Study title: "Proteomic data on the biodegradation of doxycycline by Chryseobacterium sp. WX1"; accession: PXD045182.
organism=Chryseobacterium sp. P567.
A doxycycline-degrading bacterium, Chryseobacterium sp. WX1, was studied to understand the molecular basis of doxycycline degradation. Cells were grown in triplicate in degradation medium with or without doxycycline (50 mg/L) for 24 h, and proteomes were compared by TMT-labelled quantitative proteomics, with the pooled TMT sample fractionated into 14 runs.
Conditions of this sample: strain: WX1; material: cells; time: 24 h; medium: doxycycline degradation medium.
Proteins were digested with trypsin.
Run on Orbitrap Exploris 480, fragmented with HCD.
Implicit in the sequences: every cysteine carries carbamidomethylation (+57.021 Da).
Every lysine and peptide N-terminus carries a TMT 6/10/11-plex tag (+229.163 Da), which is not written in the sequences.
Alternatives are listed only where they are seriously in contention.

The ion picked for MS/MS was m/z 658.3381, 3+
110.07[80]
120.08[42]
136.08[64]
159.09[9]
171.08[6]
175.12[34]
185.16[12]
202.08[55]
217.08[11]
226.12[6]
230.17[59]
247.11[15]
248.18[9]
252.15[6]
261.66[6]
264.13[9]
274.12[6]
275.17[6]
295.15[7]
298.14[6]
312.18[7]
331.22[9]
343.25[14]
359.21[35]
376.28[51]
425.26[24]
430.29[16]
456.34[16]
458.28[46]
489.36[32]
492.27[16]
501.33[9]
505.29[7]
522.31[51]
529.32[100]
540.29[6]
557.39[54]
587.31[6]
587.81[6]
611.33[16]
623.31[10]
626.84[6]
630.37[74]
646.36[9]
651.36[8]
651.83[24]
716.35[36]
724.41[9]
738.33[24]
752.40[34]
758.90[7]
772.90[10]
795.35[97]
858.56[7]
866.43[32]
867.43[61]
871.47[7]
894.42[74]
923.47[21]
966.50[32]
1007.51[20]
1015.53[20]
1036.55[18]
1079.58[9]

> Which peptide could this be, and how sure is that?
FDMDGVIVDTEPLHR [confident, 99%]

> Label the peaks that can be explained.
b5 at 795.35; imm H at 110.07; b6 at 894.42; y7 at 867.43; intact tag at 230.17; y4 at 522.31; imm F at 120.08; y1 at 175.12; y6 at 752.40; a6 at 866.43; y8 at 966.50; b4 at 738.33; y3 at 425.26; b7 at 1007.51; b2 at 492.27; int DT at 217.08; b3 at 623.31; y9 at 1079.58; y5 at 651.36; y4-NH3 at 505.29; y2-NH3 at 295.15; y2 at 312.18; y4++ at 261.66

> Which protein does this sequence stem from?
ABC transporter ATP-binding protein (AOB46_17750, A0A0N0IUR4, Chryseobacterium indologenes), residues 8 to 22 (shared; other genes: 5).

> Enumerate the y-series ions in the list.
y1, y2, y3, y4, y5, y6, y7, y8 and y9.

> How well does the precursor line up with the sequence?
Theory gives m/z 658.3382; the error is then -0.1 ppm.

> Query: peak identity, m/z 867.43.
m/z 867.43 is labelled y7, which refers to the last 7 residues (DTEPLHR), charge 1+.